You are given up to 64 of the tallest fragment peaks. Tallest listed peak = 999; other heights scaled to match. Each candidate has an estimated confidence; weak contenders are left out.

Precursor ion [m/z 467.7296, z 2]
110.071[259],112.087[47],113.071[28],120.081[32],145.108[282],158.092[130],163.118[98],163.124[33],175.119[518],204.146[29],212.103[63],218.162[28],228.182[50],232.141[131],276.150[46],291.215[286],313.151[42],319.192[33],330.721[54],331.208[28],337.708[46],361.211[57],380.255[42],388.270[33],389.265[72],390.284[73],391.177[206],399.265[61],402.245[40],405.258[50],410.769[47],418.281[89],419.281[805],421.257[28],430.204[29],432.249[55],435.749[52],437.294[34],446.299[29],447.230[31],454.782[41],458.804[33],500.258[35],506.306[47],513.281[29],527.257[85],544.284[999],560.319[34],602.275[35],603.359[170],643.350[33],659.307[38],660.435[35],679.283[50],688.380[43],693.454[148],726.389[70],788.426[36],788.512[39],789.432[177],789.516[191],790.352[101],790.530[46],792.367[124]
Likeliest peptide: [iTRAQ4plex]-MDPNTGR, very strong
Theoretical neutral mass: 933.4460 Da
Explained intensity: 39%
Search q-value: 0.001
Source protein: Heterogeneous nuclear ribonucleoprotein A/B (Hnrnpab, Q99020)
Organism: Mus musculus
Residues whose order the peaks leave open: none
Annotated peaks: [(112.087, "Imm-R-NH3"), (145.108, "intact tag"), (158.092, "y1-NH3+"), (175.119, "y1+"), (232.141, "y2+"), (276.150, "b1+"), (313.151, "PNT internal"), (391.177, "b2+"), (430.204, "y4-NH3+"), (447.230, "y4+"), (527.257, "y5-NH3+"), (544.284, "y5+"), (602.275, "b4+"), (659.307, "y6+")]

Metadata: The specimen is from Mus musculus. Digestion: trypsin. Spectrometer: Q Exactive.